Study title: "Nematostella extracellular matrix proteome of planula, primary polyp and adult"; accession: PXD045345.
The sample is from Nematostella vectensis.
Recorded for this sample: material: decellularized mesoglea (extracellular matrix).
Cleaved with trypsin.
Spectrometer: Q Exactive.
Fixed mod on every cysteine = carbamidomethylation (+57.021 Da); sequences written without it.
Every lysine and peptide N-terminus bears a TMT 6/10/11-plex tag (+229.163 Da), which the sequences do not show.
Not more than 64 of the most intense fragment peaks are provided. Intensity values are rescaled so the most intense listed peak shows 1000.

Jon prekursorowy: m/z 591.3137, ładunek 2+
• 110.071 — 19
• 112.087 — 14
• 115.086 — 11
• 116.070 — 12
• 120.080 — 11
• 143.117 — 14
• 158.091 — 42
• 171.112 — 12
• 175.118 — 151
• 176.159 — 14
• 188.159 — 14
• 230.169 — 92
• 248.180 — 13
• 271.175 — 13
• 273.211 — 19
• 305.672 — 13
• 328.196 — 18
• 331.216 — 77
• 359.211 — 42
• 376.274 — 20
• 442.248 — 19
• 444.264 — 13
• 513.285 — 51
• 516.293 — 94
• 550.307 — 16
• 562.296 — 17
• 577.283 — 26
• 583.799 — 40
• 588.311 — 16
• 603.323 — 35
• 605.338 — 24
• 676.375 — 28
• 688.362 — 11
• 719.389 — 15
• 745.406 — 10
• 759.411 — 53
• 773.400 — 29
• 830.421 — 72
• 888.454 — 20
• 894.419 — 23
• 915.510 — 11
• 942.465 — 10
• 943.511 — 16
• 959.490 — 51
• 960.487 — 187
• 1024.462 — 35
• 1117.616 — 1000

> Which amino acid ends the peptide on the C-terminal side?
R, that is, arginine.

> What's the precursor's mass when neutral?
It is 1180.613 Da, since (m/z − 1.00728) × 2 gives that value.

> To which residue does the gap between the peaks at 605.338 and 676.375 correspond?
The separation is 71.037, consistent with alanine (A) at residue mass 71.037.

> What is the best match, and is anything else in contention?
EM[+15.9949]APYGIR, probability 0.99

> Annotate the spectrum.
175.118 -> y1; 605.338 -> y5; 676.375 -> y6; 359.211 -> b1; 577.283 -> b3; 894.419 -> b6; 158.091 -> y1-NH3; 271.175 -> y2-NH3; 328.196 -> y3-NH3; 588.311 -> y5-NH3; 759.411 -> y7-CH4SO; 442.248 -> b2-CH4SO; 513.285 -> b3-CH4SO; 773.400 -> b5-CH4SO; 830.421 -> b6-CH4SO; 943.511 -> b7-CH4SO; 331.216 -> a1; 112.087 -> imm. R-NH3; 230.169 -> whole tag